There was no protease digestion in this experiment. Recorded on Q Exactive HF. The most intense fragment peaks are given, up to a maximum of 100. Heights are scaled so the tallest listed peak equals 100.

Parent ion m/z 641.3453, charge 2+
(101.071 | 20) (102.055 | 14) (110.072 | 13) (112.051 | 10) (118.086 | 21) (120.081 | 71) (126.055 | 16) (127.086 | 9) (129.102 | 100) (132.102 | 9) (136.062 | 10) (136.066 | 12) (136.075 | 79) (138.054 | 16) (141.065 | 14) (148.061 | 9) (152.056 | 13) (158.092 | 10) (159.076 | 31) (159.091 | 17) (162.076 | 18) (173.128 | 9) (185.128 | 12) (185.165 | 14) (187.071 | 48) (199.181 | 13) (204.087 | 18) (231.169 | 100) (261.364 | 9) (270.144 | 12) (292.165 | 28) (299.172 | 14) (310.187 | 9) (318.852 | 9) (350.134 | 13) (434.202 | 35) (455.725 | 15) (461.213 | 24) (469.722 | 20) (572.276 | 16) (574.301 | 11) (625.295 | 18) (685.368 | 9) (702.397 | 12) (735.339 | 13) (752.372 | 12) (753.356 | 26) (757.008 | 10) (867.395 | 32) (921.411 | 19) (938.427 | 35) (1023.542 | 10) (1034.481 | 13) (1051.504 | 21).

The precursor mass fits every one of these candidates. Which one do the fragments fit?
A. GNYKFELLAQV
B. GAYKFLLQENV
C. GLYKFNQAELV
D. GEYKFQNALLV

D - GEYKFQNALLV. Matched b and y ions by option: 1 for A, 1 for B, 3 for C and 10 for D.

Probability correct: 99%
Identified fragments: Imm-Q (101.071), Imm-E (102.055), y1 (118.086), Imm-F (120.081), Imm-Y (136.075), a2 (159.076), internal AL (185.128), b2 (187.071), y2 (231.169), internal YK (292.165), internal NAL (299.172), b3 (350.134), b7(2+) (434.202), internal FQNA (461.213), b8(2+) (469.722), b5 (625.295), b6-18 (735.339), b6 (753.356), b7 (867.395), b8-17 (921.411), b8 (938.427), b9-17 (1034.481)